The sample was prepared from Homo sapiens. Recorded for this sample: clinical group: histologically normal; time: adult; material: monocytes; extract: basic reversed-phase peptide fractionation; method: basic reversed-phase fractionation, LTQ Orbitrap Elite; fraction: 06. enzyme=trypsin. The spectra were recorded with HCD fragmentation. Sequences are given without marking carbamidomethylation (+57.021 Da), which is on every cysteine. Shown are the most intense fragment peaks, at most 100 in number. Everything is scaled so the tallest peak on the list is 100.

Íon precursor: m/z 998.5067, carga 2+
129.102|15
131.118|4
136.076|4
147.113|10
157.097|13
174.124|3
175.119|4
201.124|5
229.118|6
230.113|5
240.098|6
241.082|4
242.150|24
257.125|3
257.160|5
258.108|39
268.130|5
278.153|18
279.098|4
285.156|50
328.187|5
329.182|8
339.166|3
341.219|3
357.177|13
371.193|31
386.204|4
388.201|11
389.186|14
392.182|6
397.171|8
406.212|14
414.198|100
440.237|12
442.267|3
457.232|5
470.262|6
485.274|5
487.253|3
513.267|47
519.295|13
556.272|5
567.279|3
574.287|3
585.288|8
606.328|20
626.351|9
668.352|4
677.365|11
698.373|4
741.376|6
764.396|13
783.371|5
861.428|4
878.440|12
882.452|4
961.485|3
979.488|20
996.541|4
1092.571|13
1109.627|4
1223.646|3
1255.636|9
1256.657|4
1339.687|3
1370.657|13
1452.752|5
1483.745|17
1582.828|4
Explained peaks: 129.102 = a(1); 136.076 = imm. Y; 147.113 = y(1); 157.097 = b(1); 201.124 = SL internal; 229.118 = EV internal; 230.113 = QE-CO internal; 240.098 = QE-H2O internal; 242.150 = LQ internal; 257.160 = a(2); 258.108 = QE internal; 268.130 = b(2)-NH3; 278.153 = y(2); 279.098 = DY internal; 285.156 = b(2); 328.187 = VLD internal; 329.182 = LTN internal; 339.166 = QEV-H2O internal; 357.177 = QEV internal; 386.204 = a(3); 388.201 = y(3)-H2O; 389.186 = y(3)-NH3; 392.182 = LDY internal; 397.171 = b(3)-NH3; 406.212 = y(3); 414.198 = b(3); 457.232 = EVLD internal; 470.262 = QEVL internal; 485.274 = a(4); 513.267 = b(4); 519.295 = y(4); 606.328 = y(5); 626.351 = b(5); 677.365 = y(6); 741.376 = b(6); 764.396 = y(7); 878.440 = y(8); 961.485 = y(9)-H2O; 979.488 = y(9); 1092.571 = y(10); 1255.636 = y(11); 1370.657 = y(12); 1483.745 = y(13); 1582.828 = y(14)
Candidate peptides:
1. (+43.01)-LQEVLDYLTNSASLQMK | 0.99
Mods: carbamylation on the N-terminus; Theoretical neutral mass: 1994.9983 Da; Precursor mass error: +0.3 ppm; Observed mass: 1994.999 Da